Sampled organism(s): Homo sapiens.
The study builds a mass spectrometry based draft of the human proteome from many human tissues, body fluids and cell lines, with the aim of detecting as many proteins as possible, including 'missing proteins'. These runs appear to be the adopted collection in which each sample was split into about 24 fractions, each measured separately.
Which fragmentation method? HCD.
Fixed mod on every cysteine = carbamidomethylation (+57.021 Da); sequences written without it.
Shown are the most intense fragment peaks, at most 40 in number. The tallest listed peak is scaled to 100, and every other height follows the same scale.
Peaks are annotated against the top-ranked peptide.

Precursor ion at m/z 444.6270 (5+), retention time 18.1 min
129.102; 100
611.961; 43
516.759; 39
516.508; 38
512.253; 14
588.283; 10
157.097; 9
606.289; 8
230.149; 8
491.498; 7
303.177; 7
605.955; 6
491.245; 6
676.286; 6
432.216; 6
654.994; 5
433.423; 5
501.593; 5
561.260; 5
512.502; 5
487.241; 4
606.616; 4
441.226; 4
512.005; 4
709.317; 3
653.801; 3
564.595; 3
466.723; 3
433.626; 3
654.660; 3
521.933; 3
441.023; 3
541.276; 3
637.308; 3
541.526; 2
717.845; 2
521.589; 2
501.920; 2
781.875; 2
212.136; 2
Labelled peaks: 129.102 a2, 157.097 b2, 230.149 a3, 303.177 y2, 432.216 y3, 441.023 precursor-H2O^5, 441.226 precursor-H2O^5 M+1, 466.723 y7++, 521.589 y12+++, 561.260 y4, 588.283 y9++, 611.961 y15+++, 653.801 y10++, 654.660 y16+++, 654.994 y16+++ M+1, 676.286 y5, 709.317 y11-NH3++, 781.875 y12++
Assignment: GVTKAAEKQMKDKQDEEQR
ID confidence: 99%
Formula: C90H155N29O34S
Theoretical neutral mass: 2218.1012 Da
Precursor mass error: -1.2 ppm
From protein: Calreticulin (CALR, P27797)
Residues: 348-366
Taxon: Homo sapiens
Residues the ladder does not order: G1-V2, A5-E7, K8-Q9, K11-D12, K13-Q14, Q18-R19